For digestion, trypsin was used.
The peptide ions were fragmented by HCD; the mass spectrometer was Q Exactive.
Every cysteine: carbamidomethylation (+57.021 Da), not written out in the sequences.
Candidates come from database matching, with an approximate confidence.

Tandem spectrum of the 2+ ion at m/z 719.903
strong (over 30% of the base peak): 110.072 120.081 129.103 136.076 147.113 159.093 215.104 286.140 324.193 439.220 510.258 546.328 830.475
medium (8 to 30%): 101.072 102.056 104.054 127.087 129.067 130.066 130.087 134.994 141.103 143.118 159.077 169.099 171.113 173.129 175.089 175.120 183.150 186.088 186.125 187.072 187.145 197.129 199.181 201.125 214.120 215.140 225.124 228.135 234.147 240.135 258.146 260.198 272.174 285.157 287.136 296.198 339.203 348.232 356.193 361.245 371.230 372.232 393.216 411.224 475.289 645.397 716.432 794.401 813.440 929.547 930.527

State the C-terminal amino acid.
Lysine, written K.

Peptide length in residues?
14 amino acid residues.

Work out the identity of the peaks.
147.113 (y1) | 260.198 (y2) | 361.245 (y3) | 475.289 (y4) | 546.328 (y5) | 645.397 (y6) | 716.432 (y7) | 830.475 (y8) | 929.547 (y9) | 225.124 (b2) | 324.193 (b3) | 439.220 (b4) | 510.258 (b5) | 794.401 (b8) | 129.103 (y1-18) | 130.087 (y1-17) | 197.129 (a2) | 296.198 (a3) | 411.224 (a4) | 285.157 (internal AVN) | 286.140 (internal VDA) | 287.136 (internal ANT) | 356.193 (internal AVNA) | 101.072 (imm(Q))

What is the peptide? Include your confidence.
(pyro)-QLVDAVNAVANTLK
Confidence: high, 99%

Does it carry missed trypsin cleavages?
No missed sites.

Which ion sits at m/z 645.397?
It is y6 at m/z 645.397: the last 6 residues (VANTLK), charge 1+.

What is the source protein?
histidine kinase (KsCSTR_03180, Q1PXZ9, Kuenenia stuttgartiensis), residues 675 to 688.

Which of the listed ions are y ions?
y1, y2, y3, y4, y5, y6, y7, y8 and y9.